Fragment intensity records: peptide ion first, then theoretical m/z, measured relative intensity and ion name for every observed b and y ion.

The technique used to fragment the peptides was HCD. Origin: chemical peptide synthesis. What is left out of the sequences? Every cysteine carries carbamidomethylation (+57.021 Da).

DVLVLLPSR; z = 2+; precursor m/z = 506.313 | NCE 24
215.103 = 0.24 b2
328.187 = 0.44 b3
359.204 = 0.32 y3
399.266 = 0.21 y7^2
427.255 = 0.28 b4
472.288 = 0.36 y4
540.339 = 0.17 b5
585.372 = 1.00 y5
653.423 = 0.03 b6
684.440 = 0.49 y6
797.524 = 0.26 y7

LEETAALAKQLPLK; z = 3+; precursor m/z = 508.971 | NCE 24
147.113 = 0.03 y1
243.134 = 0.31 b2
260.197 = 0.01 y2
357.250 = 0.03 y3
363.747 = 0.01 y6^2
372.177 = 0.02 b3
399.266 = 0.01 y7^2
455.808 = 0.01 y8^2
470.334 = 0.01 y4
473.224 = 0.01 b4
491.326 = 0.02 y9^2
526.845 = 0.05 y10^2
528.290 = 0.01 b10^2
577.369 = 0.15 y11^2
598.392 = 0.02 y5
615.298 = 0.01 b6
641.890 = 1.00 y12^2
706.411 = 0.48 y13^2
726.487 = 0.02 y6
797.524 = 0.03 y7
910.608 = 0.01 y8
981.646 = 0.01 y9
1052.683 = 0.01 y10
1055.573 = 0.01 b10

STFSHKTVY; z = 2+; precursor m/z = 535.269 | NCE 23
182.081 = 0.33 y1
189.087 = 0.22 b2
281.150 = 0.18 y2
336.155 = 0.04 b3
367.695 = 0.05 y6^2
382.197 = 0.03 y3
395.198 = 0.08 b7^2
423.187 = 0.04 b4
441.229 = 0.59 y7^2
444.732 = 1.00 b8^2
491.753 = 0.15 y8^2
510.292 = 0.12 y4
560.246 = 0.05 b5
647.351 = 0.16 y5
688.341 = 0.10 b6
734.383 = 0.27 y6
789.389 = 0.21 b7
881.452 = 0.23 y7
888.457 = 0.19 b8

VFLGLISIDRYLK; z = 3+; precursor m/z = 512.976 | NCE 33
147.113 = 0.26 y1
247.144 = 0.44 b2
504.298 = 0.20 y8^2
579.361 = 0.12 y4
589.351 = 0.58 y10^2
645.893 = 0.88 y11^2
694.388 = 0.15 y5
719.427 = 0.42 y12^2
807.472 = 0.20 y6
894.504 = 1.00 y7
1007.588 = 0.34 y8
1177.694 = 0.21 y10

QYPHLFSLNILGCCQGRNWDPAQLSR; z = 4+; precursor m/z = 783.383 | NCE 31
175.119 = 0.04 y1
262.151 = 0.01 y2
292.129 = 0.04 b2
336.195 = 0.10 y6^2
375.235 = 0.02 y3
393.700 = 0.01 b6^2
393.709 = 0.01 y7^2
437.216 = 0.01 b7^2
486.749 = 0.01 y8^2
503.294 = 0.05 y4
526.241 = 0.01 b4
550.780 = 0.27 b9^2
574.331 = 0.04 y5
583.263 = 0.01 y14^3
607.322 = 0.07 b10^2
639.325 = 0.04 b5
639.965 = 0.05 y16^3
650.331 = 0.06 y11^2
671.383 = 0.69 y6
714.361 = 0.02 y12^2
786.393 = 0.08 b6
786.410 = 0.08 y7
794.376 = 0.10 y13^2
873.425 = 0.04 b7
874.391 = 0.17 y14^2
902.902 = 1.00 y15^2
959.444 = 0.50 y16^2
972.490 = 0.02 y8
986.509 = 0.09 b8
1015.986 = 0.07 y17^2
1073.007 = 0.06 y18^2
1100.552 = 0.19 b9
1213.636 = 0.06 b10